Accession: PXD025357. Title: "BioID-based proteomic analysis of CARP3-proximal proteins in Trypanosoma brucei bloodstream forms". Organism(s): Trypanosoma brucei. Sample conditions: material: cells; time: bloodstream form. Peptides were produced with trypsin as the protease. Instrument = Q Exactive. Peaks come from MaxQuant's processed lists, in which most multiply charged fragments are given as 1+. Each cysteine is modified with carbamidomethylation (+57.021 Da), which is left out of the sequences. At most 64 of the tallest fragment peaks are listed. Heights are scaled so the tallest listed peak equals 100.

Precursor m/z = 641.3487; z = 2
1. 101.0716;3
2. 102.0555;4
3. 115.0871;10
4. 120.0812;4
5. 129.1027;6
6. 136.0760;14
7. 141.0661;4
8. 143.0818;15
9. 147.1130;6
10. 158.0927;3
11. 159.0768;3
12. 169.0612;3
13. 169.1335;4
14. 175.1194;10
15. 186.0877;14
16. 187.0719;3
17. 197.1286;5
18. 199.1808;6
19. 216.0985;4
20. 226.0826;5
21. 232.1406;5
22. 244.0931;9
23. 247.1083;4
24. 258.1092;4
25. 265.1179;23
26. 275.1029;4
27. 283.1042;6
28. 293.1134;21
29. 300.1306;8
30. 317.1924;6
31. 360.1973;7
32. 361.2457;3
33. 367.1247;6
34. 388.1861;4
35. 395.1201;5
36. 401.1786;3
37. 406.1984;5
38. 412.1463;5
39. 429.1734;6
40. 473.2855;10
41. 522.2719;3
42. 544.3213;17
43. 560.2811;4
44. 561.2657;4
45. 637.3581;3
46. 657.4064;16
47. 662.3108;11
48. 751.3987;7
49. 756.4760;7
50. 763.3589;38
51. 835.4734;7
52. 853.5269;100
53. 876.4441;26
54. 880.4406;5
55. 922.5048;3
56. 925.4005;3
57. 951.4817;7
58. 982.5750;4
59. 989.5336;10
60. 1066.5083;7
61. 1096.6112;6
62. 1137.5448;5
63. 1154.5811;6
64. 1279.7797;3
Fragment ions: 175.1194 y1, 232.1406 y2, 360.1973 y3, 473.2855 y4, 544.3213 y5, 657.4064 y6, 756.4760 y7, 853.5269 y8, 982.5750 y9, 1096.6112 y10, 186.0877 b2, 300.1306 b3, 429.1734 b4, 922.5048 b9, 169.0612 b2-NH3, 283.1042 b3-NH3, 412.1463 b4-NH3, 158.0927 a2, 401.1786 a4, 169.1335 int(PV-CO), 197.1286 int(PV), 216.0985 int(NE-CO), 226.0826 int(NE-H2O), 244.0931 int(NE), 101.0716 Q immonium, 102.0555 E immonium
Potential peptides:
* ANNEPVIALQGR (0.99)
PTMs: none
Error: -0.7 ppm
Matched intensity: 47%
Bonds covered: 10 of 11
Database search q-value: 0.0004
From protein: Kinesin-like protein (Tb06.28P18.680, Q585N4)
Location: 247-258
Species: Trypanosoma brucei
Measured neutral mass: 1280.683 Da
Residues whose order the peaks leave open: A1-N2